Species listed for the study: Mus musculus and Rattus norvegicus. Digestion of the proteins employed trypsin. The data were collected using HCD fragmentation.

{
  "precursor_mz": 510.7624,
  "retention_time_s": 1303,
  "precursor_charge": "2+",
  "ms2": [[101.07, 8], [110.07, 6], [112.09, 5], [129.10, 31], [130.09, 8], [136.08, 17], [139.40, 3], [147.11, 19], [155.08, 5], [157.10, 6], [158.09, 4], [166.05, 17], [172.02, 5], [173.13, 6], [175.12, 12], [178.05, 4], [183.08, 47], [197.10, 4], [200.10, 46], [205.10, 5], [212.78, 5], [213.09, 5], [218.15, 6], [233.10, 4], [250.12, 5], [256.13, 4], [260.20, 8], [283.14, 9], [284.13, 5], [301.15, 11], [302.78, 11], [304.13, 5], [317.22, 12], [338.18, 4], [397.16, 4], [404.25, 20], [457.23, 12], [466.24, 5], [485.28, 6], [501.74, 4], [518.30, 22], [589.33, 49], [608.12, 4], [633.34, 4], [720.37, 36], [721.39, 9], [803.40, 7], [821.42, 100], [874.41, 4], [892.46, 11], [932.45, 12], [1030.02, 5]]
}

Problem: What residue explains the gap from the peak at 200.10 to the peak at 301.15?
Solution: With a residue mass of 101.05, threonine (T) matches the gap of 101.05.

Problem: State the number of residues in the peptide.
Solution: 10 residues.

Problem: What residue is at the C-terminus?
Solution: Residue: lysine (K).

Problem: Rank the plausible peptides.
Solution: AQTMANSGIK - 99%

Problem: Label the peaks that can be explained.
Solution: 101.07 (imm(Q)); 129.10 (y1-H2O); 130.09 (y1-NH3); 147.11 (y1); 183.08 (b2-NH3); 200.10 (b2); 205.10 (int. TM-CO); 233.10 (int. TM); 260.20 (y2); 283.14 (b3-H2O); 284.13 (b3-NH3); 301.15 (b3); 304.13 (int. TMA); 317.22 (y3); 404.25 (y4); 466.24 (y9-H2O^2); 518.30 (y5); 589.33 (y6); 720.37 (y7); 821.42 (y8); 874.41 (b9); 932.45 (y9-NH3)

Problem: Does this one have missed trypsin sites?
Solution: None present.

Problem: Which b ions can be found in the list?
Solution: b2, b3 and b9.

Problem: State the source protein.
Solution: Aminoacyl tRNA synthase complex-interacting multifunctional protein 1 (Aimp1, P31230, Mus musculus), residues 301 to 310; it is shared, with other genes numbering 1.